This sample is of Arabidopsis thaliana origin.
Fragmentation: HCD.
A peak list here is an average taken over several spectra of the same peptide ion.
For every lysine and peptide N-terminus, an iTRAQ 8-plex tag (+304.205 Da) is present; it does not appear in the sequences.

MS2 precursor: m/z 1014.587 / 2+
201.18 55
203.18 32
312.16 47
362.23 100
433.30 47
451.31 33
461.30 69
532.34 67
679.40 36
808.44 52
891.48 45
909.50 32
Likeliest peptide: GVAFETIPVDLMK - 0.98
PTMs: only the fixed ones; Formula: C79[13C]14H154N20[15N]2O25S; Monoisotopic mass: 2027.1587 Da; Matched intensity: 86%; Protein's organism: Arabidopsis thaliana; Residues the ladder does not order: I7-M12
Fragment matches: 362.23 is b1; 461.30 is b2; 532.34 is b3; 808.44 is b5; 312.16 is internal-PVD; 433.30 is a2; 891.48 is b6-H2O; 679.40 is b4; 451.31 is y1; 909.50 is b6